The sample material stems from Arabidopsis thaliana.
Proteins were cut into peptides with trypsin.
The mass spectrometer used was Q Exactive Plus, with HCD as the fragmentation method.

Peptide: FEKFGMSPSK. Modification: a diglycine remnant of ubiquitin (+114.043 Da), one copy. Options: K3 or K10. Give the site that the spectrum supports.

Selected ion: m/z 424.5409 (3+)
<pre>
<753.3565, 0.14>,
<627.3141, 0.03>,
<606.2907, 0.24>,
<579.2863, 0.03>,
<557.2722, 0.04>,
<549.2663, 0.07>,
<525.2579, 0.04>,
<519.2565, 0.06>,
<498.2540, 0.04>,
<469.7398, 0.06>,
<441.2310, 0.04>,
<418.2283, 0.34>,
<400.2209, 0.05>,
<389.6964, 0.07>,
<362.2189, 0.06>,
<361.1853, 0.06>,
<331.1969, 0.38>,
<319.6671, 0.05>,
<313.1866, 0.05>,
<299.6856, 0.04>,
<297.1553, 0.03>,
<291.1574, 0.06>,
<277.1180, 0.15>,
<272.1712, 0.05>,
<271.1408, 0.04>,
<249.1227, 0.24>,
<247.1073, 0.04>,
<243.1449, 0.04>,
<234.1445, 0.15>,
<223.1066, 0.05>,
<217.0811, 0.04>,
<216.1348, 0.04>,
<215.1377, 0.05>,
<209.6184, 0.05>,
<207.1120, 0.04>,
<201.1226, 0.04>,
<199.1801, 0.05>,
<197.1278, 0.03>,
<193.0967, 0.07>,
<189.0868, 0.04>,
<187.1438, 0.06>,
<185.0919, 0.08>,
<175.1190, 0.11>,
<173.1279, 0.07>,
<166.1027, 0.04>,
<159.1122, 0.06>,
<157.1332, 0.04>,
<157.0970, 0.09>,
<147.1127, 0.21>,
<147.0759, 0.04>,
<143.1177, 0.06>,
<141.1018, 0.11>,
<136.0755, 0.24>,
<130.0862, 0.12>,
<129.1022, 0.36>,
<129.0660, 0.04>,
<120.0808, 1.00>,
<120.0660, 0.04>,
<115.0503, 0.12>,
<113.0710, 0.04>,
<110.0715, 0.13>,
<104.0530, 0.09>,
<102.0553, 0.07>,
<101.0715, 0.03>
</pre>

The modified residue is K3: FEK(+114.04)FGMSPSK. Compatible with y3 at 331.1969, y4 at 418.2283 and y6 at 606.2907: K3. Not compatible: K10.

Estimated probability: 0.99
Peak labels:
* 102.0553 = imm E
* 104.0530 = imm M
* 120.0808 = imm F
* 129.1022 = y1-H2O
* 130.0862 = y1-NH3
* 147.1127 = y1
* 157.0970 = y3-H2O++
* 166.1027 = y3++
* 185.0919 = internal SP
* 209.6184 = y4++
* 216.1348 = y2-H2O
* 234.1445 = y2
* 249.1227 = a2
* 277.1180 = b2
* 313.1866 = y3-H2O
* 331.1969 = y3
* 400.2209 = y4-H2O
* 418.2283 = y4
* 498.2540 = y8++
* 519.2565 = b3
* 549.2663 = y5
* 606.2907 = y6
* 753.3565 = y7